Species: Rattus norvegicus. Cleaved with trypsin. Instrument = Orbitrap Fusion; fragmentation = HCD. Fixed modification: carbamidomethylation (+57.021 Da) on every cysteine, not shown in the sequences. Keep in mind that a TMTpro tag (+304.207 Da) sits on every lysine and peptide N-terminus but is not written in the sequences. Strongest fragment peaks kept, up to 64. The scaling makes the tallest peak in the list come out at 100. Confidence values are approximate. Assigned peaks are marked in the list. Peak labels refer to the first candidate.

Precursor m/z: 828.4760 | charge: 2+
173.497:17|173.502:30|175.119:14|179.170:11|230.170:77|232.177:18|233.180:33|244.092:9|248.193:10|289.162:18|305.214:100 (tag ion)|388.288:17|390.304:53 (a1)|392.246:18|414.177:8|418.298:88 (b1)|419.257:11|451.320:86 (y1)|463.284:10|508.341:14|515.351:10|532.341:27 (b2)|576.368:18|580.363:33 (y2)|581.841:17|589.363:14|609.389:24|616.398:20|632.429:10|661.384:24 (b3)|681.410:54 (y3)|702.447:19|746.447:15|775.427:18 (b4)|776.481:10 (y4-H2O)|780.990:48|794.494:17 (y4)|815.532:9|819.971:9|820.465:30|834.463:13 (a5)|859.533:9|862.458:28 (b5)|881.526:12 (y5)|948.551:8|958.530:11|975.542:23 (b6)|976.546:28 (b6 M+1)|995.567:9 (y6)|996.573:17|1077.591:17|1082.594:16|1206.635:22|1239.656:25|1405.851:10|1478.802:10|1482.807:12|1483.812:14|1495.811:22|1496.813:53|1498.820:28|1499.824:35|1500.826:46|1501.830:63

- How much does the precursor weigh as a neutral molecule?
  From (m/z − 1.00728) × 2 we get 1654.937 Da.

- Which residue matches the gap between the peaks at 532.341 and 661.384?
  The gap is 129.043, which matches glutamate (E), residue mass 129.043.

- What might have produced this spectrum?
  INENSITEK (99%)

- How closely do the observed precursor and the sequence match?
  The mass error is -0.8 ppm, as the calculated m/z is 828.4766.

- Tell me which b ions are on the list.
  b1, b2, b3, b4, b5 and b6.

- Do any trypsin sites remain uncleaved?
  No, none.